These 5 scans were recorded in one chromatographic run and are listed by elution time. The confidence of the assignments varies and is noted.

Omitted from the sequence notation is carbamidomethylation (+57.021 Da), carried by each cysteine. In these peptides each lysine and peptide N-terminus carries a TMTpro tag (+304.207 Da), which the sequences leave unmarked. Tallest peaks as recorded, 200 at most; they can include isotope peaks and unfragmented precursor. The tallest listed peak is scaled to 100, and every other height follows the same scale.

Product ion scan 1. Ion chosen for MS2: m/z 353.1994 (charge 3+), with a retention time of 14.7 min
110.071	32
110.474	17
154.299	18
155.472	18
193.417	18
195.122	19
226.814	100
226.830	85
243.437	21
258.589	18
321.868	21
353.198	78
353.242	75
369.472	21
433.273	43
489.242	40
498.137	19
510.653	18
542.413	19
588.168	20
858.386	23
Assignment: no reliable match

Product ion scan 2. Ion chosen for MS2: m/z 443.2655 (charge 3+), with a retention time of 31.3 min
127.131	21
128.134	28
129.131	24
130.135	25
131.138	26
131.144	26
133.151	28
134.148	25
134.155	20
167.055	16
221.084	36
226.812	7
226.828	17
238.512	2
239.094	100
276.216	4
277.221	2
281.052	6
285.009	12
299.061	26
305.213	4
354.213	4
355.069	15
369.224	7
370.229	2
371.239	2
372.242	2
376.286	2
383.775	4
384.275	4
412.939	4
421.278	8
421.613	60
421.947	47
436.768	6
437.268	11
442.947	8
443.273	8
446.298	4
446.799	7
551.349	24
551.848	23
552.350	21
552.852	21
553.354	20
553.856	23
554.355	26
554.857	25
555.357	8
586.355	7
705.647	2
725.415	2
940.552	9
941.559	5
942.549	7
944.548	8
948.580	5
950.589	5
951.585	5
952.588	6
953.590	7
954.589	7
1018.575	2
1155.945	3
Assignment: unassigned

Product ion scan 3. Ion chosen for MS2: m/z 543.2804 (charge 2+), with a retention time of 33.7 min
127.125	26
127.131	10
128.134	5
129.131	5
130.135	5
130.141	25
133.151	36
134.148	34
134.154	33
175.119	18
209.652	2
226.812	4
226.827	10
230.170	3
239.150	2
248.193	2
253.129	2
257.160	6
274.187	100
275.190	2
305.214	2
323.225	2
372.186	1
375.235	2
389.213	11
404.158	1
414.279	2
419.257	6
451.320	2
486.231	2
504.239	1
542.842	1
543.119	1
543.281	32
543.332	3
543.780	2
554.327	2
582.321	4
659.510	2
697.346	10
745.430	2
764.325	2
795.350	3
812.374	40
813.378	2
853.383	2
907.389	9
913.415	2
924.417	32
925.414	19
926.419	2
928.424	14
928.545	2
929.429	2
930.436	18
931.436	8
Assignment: unassigned

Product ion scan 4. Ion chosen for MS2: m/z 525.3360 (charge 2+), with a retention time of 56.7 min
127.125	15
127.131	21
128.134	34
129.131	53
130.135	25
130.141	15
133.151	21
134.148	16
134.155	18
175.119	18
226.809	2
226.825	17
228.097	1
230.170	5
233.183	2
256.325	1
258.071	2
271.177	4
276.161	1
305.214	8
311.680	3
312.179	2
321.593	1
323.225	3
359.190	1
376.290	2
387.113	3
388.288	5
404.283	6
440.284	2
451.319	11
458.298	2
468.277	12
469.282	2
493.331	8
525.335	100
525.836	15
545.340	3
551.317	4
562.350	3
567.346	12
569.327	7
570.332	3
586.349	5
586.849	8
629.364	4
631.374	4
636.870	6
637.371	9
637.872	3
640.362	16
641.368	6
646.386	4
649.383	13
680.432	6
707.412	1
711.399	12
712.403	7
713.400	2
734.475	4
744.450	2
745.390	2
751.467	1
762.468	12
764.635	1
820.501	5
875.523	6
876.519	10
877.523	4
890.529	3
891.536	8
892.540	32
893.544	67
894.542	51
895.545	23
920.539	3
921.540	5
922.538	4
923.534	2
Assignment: VTGSLLR
Probability correct: 90%
Assigned peaks: reporter at 127.125, reporter at 127.131, reporter at 128.134, reporter at 129.131, reporter at 130.135, reporter at 130.141, reporter at 133.151, reporter at 134.148, reporter at 134.155, y1 at 175.119, y2-NH3 at 271.177, whole tag at 305.214, a1 at 376.290, b1 at 404.283, parent²⁺ at 525.335, parent²⁺ 13C at 525.836, y5 at 545.340, b3 at 562.350, y6-NH3 at 629.364, b4-H2O at 631.374, y6 at 646.386, b4 at 649.383, a5 at 734.475, b5-H2O at 744.450, b5 at 762.468

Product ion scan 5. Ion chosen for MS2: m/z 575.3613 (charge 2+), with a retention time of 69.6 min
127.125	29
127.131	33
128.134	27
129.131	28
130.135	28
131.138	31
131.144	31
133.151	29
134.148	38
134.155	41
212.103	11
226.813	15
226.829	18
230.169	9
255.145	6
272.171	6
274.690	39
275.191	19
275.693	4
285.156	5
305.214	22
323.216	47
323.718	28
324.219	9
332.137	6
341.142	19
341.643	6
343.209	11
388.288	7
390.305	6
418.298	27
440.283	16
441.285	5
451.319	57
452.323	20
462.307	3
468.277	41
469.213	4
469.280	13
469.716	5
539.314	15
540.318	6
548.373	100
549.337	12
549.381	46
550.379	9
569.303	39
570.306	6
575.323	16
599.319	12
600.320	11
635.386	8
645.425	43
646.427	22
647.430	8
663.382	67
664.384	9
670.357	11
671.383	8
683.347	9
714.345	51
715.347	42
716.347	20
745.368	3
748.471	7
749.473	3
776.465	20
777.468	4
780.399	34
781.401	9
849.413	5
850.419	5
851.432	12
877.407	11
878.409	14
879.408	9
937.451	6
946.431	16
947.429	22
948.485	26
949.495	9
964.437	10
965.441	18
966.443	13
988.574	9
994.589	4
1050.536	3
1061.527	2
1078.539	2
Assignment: no reliable match

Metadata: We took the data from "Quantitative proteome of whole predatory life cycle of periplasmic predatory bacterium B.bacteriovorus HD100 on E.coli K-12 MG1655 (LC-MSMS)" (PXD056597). Species: Bdellovibrio bacteriovorus HD100. Sample conditions: strain: HD100 and K-12 MG1655; material: cell pellet; genotype: wild type; medium: Ca/HEPES buffer. Protease used: trypsin. Instrument for these spectra: Orbitrap Fusion Lumos.